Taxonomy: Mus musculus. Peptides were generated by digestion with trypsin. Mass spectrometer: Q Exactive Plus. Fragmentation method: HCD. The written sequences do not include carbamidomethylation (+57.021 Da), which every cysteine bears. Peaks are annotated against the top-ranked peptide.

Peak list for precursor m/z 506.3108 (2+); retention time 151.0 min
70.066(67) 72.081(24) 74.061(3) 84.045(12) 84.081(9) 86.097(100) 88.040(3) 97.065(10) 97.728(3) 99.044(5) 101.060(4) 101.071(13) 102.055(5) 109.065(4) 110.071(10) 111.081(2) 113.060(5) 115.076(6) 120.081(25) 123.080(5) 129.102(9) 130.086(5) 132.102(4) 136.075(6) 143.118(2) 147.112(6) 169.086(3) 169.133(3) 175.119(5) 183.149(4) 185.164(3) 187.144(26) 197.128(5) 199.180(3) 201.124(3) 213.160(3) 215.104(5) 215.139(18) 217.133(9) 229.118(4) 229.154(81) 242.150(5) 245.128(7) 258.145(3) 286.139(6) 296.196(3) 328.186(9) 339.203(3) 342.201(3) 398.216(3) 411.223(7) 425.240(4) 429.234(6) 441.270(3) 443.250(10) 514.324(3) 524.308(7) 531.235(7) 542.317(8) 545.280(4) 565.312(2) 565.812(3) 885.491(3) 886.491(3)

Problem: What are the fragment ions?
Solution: y1 at 132.102, y2 at 229.154, b2 at 215.139, b4 at 443.250, b5 at 542.317, y3-18 at 339.203, b2-18 at 197.128, b4-18 at 425.240, b5-18 at 524.308, a1 at 74.061, a2 at 187.144, a5 at 514.324, int(VL-28) at 185.164, int(ID-28) at 201.124, int(VL) at 213.160, int(DV) at 215.104, int(ID) at 229.118, int(LQ) at 242.150, int(IDV) at 328.186, int(LID) at 342.201, int(LIDV) at 441.270, Imm-P at 70.066, Imm-V at 72.081, Imm-Q-17 at 84.045, Imm-L/I at 86.097, Imm-D at 88.040, Imm-Q at 101.071

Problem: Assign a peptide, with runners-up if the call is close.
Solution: TLIDVLQPL
Reliability: 0.98